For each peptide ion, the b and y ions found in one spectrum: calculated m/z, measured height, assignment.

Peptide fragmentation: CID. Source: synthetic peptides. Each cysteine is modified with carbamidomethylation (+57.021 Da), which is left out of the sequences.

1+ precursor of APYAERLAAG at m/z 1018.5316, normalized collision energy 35
* m/z 947.495 intensidad 19 = y9
* m/z 943.500 intensidad 100 = b9
* m/z 872.462 intensidad 25 = b8
* m/z 850.442 intensidad 97 = y8
* m/z 801.425 intensidad 19 = b7
* m/z 688.341 intensidad 98 = b6
* m/z 687.378 intensidad 40 = y7
* m/z 616.341 intensidad 11 = y6
* m/z 532.240 intensidad 7 = b5
* m/z 487.299 intensidad 67 = y5
* m/z 403.198 intensidad 2 = b4
* m/z 332.160 intensidad 3 = b3

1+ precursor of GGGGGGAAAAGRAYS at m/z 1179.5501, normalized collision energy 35
* m/z 1122.529 intensidad 6 = y14
* m/z 1074.508 intensidad 100 = b14
* m/z 1065.507 intensidad 26 = y13
* m/z 1008.486 intensidad 13 = y12
* m/z 951.464 intensidad 11 = y11
* m/z 911.444 intensidad 27 = b13
* m/z 894.443 intensidad 31 = y10
* m/z 840.407 intensidad 63 = b12
* m/z 837.421 intensidad 8 = y9
* m/z 766.384 intensidad 10 = y8
* m/z 695.347 intensidad 10 = y7
* m/z 684.306 intensidad 3 = b11
* m/z 627.284 intensidad 7 = b10
* m/z 624.310 intensidad 9 = y6
* m/z 556.247 intensidad 5 = b9
* m/z 553.273 intensidad 6 = y5
* m/z 496.251 intensidad 2 = y4
* m/z 485.210 intensidad 3 = b8
* m/z 414.173 intensidad 1 = b7

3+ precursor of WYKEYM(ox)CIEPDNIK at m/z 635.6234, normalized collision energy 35
* m/z 1319.543 intensidad 2 = b9
* m/z 1190.501 intensidad 2 = b8
* m/z 1077.417 intensidad 3 = b7
* m/z 988.477 intensidad 8 = y8
* m/z 917.386 intensidad 5 = b6
* m/z 879.879 intensidad 4 = b13(2+)
* m/z 859.892 intensidad 14 = y13(2+)
* m/z 828.446 intensidad 9 = y7
* m/z 823.337 intensidad 2 = b12(2+)
* m/z 778.360 intensidad 38 = y12(2+)
* m/z 770.351 intensidad 4 = b5
* m/z 766.315 intensidad 2 = b11(2+)
* m/z 715.362 intensidad 54 = y6
* m/z 714.313 intensidad 2 = y11(2+)
* m/z 660.275 intensidad 45 = b9(2+)
* m/z 649.791 intensidad 2 = y10(2+)
* m/z 607.287 intensidad 4 = b4
* m/z 595.754 intensidad 16 = b8(2+)
* m/z 586.320 intensidad 100 = y5
* m/z 568.260 intensidad 9 = y9(2+)
* m/z 539.212 intensidad 11 = b7(2+)
* m/z 494.742 intensidad 12 = y8(2+)
* m/z 489.267 intensidad 16 = y4
* m/z 478.245 intensidad 5 = b3
* m/z 459.197 intensidad 7 = b6(2+)
* m/z 374.240 intensidad 4 = y3
* m/z 358.185 intensidad 1 = y6(2+)
* m/z 350.150 intensidad 5 = b2
* m/z 293.663 intensidad 9 = y5(2+)
* m/z 260.197 intensidad 4 = y2

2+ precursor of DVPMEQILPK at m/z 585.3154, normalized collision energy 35
* m/z 955.528 intensidad 7 = y8
* m/z 926.465 intensidad 7 = b8
* m/z 813.381 intensidad 2 = b7
* m/z 478.268 intensidad 100 = y8(2+)
* m/z 357.250 intensidad 2 = y3
* m/z 244.166 intensidad 4 = y2

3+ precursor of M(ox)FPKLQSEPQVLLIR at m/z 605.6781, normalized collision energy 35
* m/z 1054.625 intensidad 2 = y9
* m/z 977.476 intensidad 39 = b8
* m/z 848.433 intensidad 3 = b7
* m/z 838.551 intensidad 46 = y7
* m/z 834.496 intensidad 2 = y14(2+)
* m/z 820.958 intensidad 4 = b14(2+)
* m/z 764.416 intensidad 7 = b13(2+)
* m/z 761.401 intensidad 62 = b6
* m/z 741.498 intensidad 5 = y6
* m/z 707.874 intensidad 8 = b12(2+)
* m/z 651.332 intensidad 12 = b11(2+)
* m/z 648.388 intensidad 1 = y11(2+)
* m/z 633.343 intensidad 1 = b5
* m/z 613.440 intensidad 15 = y5
* m/z 537.768 intensidad 4 = b9(2+)
* m/z 520.259 intensidad 1 = b4
* m/z 514.371 intensidad 17 = y4
* m/z 489.242 intensidad 17 = b8(2+)
* m/z 424.720 intensidad 2 = b7(2+)
* m/z 419.779 intensidad 100 = y7(2+)
* m/z 401.287 intensidad 9 = y3
* m/z 381.204 intensidad 2 = b6(2+)
* m/z 295.111 intensidad 8 = b2
* m/z 288.203 intensidad 4 = y2

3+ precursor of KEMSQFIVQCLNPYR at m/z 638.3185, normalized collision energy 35
* m/z 1251.586 intensidad 2 = b10
* m/z 1091.555 intensidad 10 = b9
* m/z 1049.520 intensidad 19 = y8
* m/z 963.497 intensidad 33 = b8
* m/z 950.451 intensidad 38 = y7
* m/z 892.927 intensidad 9 = y14(2+)
* m/z 869.918 intensidad 10 = b14(2+)
* m/z 864.428 intensidad 47 = b7
* m/z 828.405 intensidad 14 = y13(2+)
* m/z 822.393 intensidad 52 = y6
* m/z 788.387 intensidad 16 = b13(2+)
* m/z 762.885 intensidad 4 = y12(2+)
* m/z 751.344 intensidad 28 = b6
* m/z 739.860 intensidad 76 = b12(2+)
* m/z 719.369 intensidad 13 = y11(2+)
* m/z 682.839 intensidad 57 = b11(2+)
* m/z 662.362 intensidad 36 = y5
* m/z 655.340 intensidad 6 = y10(2+)
* m/z 626.297 intensidad 60 = b10(2+)
* m/z 604.276 intensidad 22 = b5
* m/z 581.805 intensidad 23 = y9(2+)
* m/z 549.278 intensidad 100 = y4
* m/z 546.281 intensidad 40 = b9(2+)
* m/z 525.263 intensidad 48 = y8(2+)
* m/z 482.252 intensidad 28 = b8(2+)
* m/z 476.217 intensidad 43 = b4
* m/z 435.235 intensidad 91 = y3
* m/z 432.718 intensidad 12 = b7(2+)
* m/z 411.700 intensidad 17 = y6(2+)
* m/z 389.185 intensidad 10 = b3
* m/z 376.176 intensidad 8 = b6(2+)
* m/z 338.182 intensidad 7 = y2
* m/z 331.685 intensidad 3 = y5(2+)
* m/z 302.642 intensidad 1 = b5(2+)
* m/z 275.143 intensidad 5 = y4(2+)
* m/z 258.145 intensidad 3 = b2
* m/z 238.612 intensidad 3 = b4(2+)
* m/z 218.121 intensidad 2 = y3(2+)

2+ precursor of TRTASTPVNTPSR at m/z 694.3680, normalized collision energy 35
* m/z 1213.617 intensidad 8 = b12
* m/z 1130.580 intensidad 38 = y11
* m/z 1029.532 intensidad 35 = y10
* m/z 958.495 intensidad 17 = y9
* m/z 928.485 intensidad 13 = b9
* m/z 871.463 intensidad 12 = y8
* m/z 814.442 intensidad 11 = b8
* m/z 770.416 intensidad 47 = y7
* m/z 673.363 intensidad 100 = y6
* m/z 643.844 intensidad 6 = y12(2+)
* m/z 618.321 intensidad 14 = b6
* m/z 607.312 intensidad 2 = b12(2+)
* m/z 574.294 intensidad 11 = y5
* m/z 565.794 intensidad 2 = y11(2+)
* m/z 517.273 intensidad 3 = b5
* m/z 515.270 intensidad 2 = y10(2+)
* m/z 460.251 intensidad 5 = y4
* m/z 430.241 intensidad 2 = b4
* m/z 385.711 intensidad 2 = y7(2+)
* m/z 359.204 intensidad 11 = y3
* m/z 258.156 intensidad 6 = b2

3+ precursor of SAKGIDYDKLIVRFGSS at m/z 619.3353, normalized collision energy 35
* m/z 1006.604 intensidad 3 = y9
* m/z 978.489 intensidad 17 = b9
* m/z 878.509 intensidad 44 = y8
* m/z 875.978 intensidad 8 = b16(2+)
* m/z 850.394 intensidad 28 = b8
* m/z 849.465 intensidad 32 = y15(2+)
* m/z 832.462 intensidad 9 = b15(2+)
* m/z 803.951 intensidad 2 = b14(2+)
* m/z 785.417 intensidad 100 = y14(2+)
* m/z 765.425 intensidad 81 = y7
* m/z 756.906 intensidad 10 = y13(2+)
* m/z 735.367 intensidad 6 = b7
* m/z 730.417 intensidad 12 = b13(2+)
* m/z 700.364 intensidad 6 = y12(2+)
* m/z 652.341 intensidad 73 = y6
* m/z 642.851 intensidad 29 = y11(2+)
* m/z 602.832 intensidad 18 = b11(2+)
* m/z 572.304 intensidad 30 = b6
* m/z 561.319 intensidad 16 = y10(2+)
* m/z 553.273 intensidad 17 = y5
* m/z 546.290 intensidad 33 = b10(2+)
* m/z 503.806 intensidad 20 = y9(2+)
* m/z 489.748 intensidad 2 = b9(2+)
* m/z 457.277 intensidad 12 = b5
* m/z 439.758 intensidad 3 = y8(2+)
* m/z 397.172 intensidad 3 = y4
* m/z 344.193 intensidad 3 = b4
* m/z 326.674 intensidad 2 = y6(2+)
* m/z 287.171 intensidad 3 = b3

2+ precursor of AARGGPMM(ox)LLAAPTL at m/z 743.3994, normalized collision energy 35
* m/z 1187.616 intensidad 4 = y12
* m/z 1156.597 intensidad 100 = b12
* m/z 1085.559 intensidad 36 = b11
* m/z 1014.522 intensidad 22 = b10
* m/z 901.438 intensidad 11 = b9
* m/z 788.354 intensidad 3 = b8
* m/z 707.881 intensidad 2 = y14(2+)
* m/z 698.445 intensidad 3 = y7
* m/z 677.852 intensidad 28 = b14(2+)
* m/z 672.362 intensidad 7 = y13(2+)
* m/z 641.319 intensidad 15 = b7
* m/z 627.328 intensidad 7 = b13(2+)
* m/z 585.361 intensidad 6 = y6
* m/z 578.802 intensidad 21 = b12(2+)
* m/z 543.283 intensidad 16 = b11(2+)
* m/z 507.765 intensidad 7 = b10(2+)
* m/z 472.277 intensidad 7 = y5
* m/z 451.223 intensidad 1 = b9(2+)
* m/z 401.239 intensidad 14 = y4
* m/z 330.202 intensidad 43 = y3
* m/z 233.150 intensidad 2 = y2